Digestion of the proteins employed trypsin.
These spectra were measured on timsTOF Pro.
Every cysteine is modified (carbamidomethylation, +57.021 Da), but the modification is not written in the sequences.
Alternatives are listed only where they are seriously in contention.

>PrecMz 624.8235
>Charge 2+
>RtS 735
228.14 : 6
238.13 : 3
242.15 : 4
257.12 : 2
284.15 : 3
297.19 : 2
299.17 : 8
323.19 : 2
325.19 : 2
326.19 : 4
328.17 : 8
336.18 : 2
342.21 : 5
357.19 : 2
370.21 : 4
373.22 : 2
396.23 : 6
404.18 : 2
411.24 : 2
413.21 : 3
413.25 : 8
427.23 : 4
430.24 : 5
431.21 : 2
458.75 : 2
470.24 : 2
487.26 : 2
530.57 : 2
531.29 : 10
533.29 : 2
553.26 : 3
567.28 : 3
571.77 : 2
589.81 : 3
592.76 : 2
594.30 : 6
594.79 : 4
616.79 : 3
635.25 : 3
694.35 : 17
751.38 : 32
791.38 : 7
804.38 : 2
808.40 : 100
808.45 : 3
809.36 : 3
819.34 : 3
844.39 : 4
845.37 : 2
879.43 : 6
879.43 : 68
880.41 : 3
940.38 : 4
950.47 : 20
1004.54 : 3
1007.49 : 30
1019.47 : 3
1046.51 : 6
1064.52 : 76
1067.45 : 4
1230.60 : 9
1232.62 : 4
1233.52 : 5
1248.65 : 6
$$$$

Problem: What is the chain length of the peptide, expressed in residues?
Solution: Residue count: 14.

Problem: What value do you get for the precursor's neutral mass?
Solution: The value is 1247.632 Da, the product of (m/z − 1.00728) and 2.

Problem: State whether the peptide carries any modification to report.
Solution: No, nothing to report.

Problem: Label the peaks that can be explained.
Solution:
y(4): 430.24
y(5): 531.29
y(6): 694.35
y(7): 751.38
y(8): 808.40
y(9): 879.43
y(10): 950.47
y(11): 1007.49
y(12): 1064.52
b(3): 242.15
b(4): 299.17
b(5): 370.21
y(4)-NH3: 413.21
y(9)-H2O(2+): 431.21
y(12)-H2O: 1046.51
a(5): 342.21
internal LGG: 228.14

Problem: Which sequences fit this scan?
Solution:
1) ALGGAAGGYTTGPR 0.99